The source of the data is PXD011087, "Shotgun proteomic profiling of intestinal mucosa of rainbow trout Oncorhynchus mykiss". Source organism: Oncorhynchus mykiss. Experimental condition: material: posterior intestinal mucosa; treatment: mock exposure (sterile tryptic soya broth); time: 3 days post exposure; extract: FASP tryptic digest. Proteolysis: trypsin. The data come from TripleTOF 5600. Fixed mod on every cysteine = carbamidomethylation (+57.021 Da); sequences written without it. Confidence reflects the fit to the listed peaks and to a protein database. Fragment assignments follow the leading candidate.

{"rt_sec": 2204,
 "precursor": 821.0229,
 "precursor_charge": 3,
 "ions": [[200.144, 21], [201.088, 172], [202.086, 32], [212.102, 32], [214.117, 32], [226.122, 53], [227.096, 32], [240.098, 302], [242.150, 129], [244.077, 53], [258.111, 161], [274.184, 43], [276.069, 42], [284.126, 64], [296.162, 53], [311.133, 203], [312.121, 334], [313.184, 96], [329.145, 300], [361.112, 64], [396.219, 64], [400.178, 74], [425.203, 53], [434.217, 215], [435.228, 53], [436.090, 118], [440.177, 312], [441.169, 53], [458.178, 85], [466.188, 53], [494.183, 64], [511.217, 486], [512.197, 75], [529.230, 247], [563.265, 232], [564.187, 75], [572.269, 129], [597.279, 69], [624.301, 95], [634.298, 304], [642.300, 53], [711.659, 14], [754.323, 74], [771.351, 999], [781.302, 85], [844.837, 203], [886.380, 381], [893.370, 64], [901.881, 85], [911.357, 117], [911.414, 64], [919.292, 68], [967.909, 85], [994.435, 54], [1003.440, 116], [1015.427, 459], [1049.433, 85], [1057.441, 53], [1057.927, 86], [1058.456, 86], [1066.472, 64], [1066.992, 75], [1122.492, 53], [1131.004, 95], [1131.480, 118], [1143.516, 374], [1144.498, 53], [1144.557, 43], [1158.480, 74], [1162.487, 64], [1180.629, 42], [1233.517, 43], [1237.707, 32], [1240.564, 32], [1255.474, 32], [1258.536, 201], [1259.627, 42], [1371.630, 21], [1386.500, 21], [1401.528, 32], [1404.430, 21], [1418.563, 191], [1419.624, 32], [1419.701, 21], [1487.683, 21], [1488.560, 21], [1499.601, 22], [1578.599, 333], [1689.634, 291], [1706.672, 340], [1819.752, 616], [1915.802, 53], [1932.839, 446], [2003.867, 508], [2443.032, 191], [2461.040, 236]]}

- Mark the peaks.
  274.184 y2 +VR, 434.217 y3 +C, 563.265 y4 +E, 634.298 y5 +A, 771.351 y6 +H, 886.380 y7 +D, 1015.427 y8 +E, 1143.516 y9 +K, 572.269 y9++, 1258.536 y10 +D, 1418.563 y11 +C, 1578.599 y12 +C, 1706.672 y13 +Q, 1819.752 y14 +L, 1932.839 y15 +L, 2003.867 y16 +A, 1066.472 y17++ +Q, 1131.004 y18++ +E, 201.088 b2 +EA, 529.230 b5 +EQA, 642.300 b6 +L, 754.323 y6-NH3, 1401.528 y11-NH3, 781.302 y12-NH3++, 1689.634 y13-NH3, 844.837 y13-H2O++, 901.881 y14-NH3++, 1915.802 y15-NH3, 1122.492 y18-NH3++, 312.121 b3-H2O, 440.177 b4-H2O, 441.169 b4-NH3, 511.217 b5-H2O, 512.197 b5-NH3, 624.301 b6-H2O, 2461.040 precursor, 240.098 int. EQ-H2O, 242.150 int. LQ, 258.111 int. EQ, 311.133 int. AEQ-H2O, 313.184 int. QAL, 329.145 int. AEQ, 564.187 int. CCDK

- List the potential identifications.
  1. EAEQALLQCCDKEDHAECVR [99%]

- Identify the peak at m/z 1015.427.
  m/z 1015.427 is labelled y8, which refers to the last 8 residues (EDHAECVR), charge 1+.